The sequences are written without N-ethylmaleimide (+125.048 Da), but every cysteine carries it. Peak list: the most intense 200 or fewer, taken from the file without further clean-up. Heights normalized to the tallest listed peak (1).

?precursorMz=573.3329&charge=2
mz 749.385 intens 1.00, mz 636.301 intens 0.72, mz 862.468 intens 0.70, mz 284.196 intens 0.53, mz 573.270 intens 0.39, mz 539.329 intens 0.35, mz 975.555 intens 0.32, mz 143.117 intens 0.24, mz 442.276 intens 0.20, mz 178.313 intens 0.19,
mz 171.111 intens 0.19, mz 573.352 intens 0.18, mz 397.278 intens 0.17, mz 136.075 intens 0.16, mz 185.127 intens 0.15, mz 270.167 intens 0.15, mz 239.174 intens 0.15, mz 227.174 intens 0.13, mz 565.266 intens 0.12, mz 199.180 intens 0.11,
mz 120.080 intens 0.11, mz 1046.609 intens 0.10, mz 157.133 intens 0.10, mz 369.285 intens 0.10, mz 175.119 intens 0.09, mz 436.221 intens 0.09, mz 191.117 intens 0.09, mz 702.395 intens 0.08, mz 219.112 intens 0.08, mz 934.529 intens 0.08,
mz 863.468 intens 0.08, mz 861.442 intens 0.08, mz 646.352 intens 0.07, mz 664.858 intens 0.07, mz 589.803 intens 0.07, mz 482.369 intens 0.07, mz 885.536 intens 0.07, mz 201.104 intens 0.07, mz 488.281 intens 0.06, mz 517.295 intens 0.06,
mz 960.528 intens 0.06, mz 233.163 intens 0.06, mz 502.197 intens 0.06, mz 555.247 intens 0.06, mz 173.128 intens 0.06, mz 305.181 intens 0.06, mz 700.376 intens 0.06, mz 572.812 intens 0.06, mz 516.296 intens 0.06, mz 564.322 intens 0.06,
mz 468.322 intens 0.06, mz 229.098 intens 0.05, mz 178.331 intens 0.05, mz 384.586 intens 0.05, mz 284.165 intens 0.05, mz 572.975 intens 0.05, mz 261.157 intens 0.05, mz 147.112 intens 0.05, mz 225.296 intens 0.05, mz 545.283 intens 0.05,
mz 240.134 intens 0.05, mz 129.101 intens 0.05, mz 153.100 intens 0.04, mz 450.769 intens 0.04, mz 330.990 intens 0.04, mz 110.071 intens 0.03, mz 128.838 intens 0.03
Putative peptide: GLLLLAEMSAK
Confidence: almost certain, 99%
Modifications: none
Calculated mass: 1144.6526 Da
Error: -1.2 ppm
Intensity explained: 55%
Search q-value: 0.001
Neutral mass: 1144.651 Da
Residues whose order the peaks leave open: G1-L2, S9-A10
Peak labels:
129.10  y1-H2O
143.12  a2
147.11  y1
153.10  b2-H2O
157.13  internal LA-CO
171.11  b2
185.13  internal LA
199.18  internal LL-CO
227.17  internal LL
284.20  b3
305.18  y3
369.29  a4
397.28  b4
436.22  y4
488.28  y9²⁺
564.32  precursor-H2O²⁺
565.27  y5
636.30  y6
749.39  y7
862.47  y8
863.47  y8 iso1
975.56  y9

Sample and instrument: The study's record names Yarrowia lipolytica and Rhodotorula toruloides. Sample conditions: strain: IFO0880; material: cells; method: label-free data-dependent acquisition, Orbitrap Fusion Lumos. Cleaved with trypsin. MS/MS fragmentation: HCD.